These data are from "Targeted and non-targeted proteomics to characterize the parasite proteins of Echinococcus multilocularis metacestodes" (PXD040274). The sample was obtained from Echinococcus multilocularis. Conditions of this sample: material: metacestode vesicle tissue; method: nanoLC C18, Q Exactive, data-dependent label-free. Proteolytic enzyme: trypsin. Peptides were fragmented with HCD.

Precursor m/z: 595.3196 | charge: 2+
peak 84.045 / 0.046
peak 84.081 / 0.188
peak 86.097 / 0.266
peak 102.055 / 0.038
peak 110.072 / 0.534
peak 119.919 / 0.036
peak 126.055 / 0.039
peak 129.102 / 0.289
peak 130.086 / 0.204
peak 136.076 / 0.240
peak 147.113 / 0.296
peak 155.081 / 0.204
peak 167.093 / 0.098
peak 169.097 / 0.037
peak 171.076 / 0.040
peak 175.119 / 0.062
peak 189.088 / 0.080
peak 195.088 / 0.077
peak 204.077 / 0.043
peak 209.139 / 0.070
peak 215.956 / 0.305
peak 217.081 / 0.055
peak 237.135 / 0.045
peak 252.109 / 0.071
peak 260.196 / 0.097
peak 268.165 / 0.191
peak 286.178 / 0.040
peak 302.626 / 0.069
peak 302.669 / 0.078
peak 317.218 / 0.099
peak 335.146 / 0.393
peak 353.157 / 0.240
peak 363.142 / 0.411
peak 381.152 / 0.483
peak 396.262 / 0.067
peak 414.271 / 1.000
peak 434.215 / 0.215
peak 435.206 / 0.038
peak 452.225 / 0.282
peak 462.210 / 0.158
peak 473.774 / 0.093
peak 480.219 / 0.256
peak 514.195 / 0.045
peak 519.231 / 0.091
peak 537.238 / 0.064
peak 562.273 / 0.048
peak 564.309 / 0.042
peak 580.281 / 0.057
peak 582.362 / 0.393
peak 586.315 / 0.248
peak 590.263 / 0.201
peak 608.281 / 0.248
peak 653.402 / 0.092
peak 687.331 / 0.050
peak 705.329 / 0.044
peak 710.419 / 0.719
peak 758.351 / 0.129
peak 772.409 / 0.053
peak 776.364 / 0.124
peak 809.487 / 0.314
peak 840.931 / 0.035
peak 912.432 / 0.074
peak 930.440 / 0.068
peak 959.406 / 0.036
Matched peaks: y1 +K = 147.113; y2 +L = 260.196; y3 +G = 317.218; y4 +P = 414.271; y6 +PA = 582.362; y7 +A = 653.402; y8 +G = 710.419; y9 +V = 809.487; y10 2+ +H = 473.774; b4 = 381.152; b5 +V = 480.219; b6 +G = 537.238; b7 +A = 608.281; b8 +P = 705.329; b9 +A = 776.364; b11 +PG = 930.440; y1-H2O = 129.102; y1-NH3 = 130.086; y4-H2O = 396.262; b4-H2O = 363.142; b5-H2O = 462.210; b6-H2O = 519.231; b7-H2O = 590.263; b8-H2O = 687.331; b9-H2O = 758.351; b11-H2O = 912.432; a1 = 102.055; a4 = 353.157; a5 = 452.225; a7 = 580.281; precursor-H2O 2+ = 586.315; int PG = 155.081; int GH-CO = 167.093; int AP = 169.097; int GH = 195.088; int HV-CO = 209.139; int HV = 237.135; int GGH = 252.109; int PGL = 268.165; imm. E-H2O = 84.045; imm. K-NH3 = 84.081; imm. L/I = 86.097; imm. H = 110.072
What it could be:
#1 EGGHVGAPAPGLK | secure, 99%
Modified residues: none | Molecular formula: C52H84N16O16 | Theoretical neutral mass: 1188.6251 Da | Source protein: long-chain-fatty-acid--CoA ligase (EmuJ_000078800, A0A087VXW2) | Position in protein: 478-490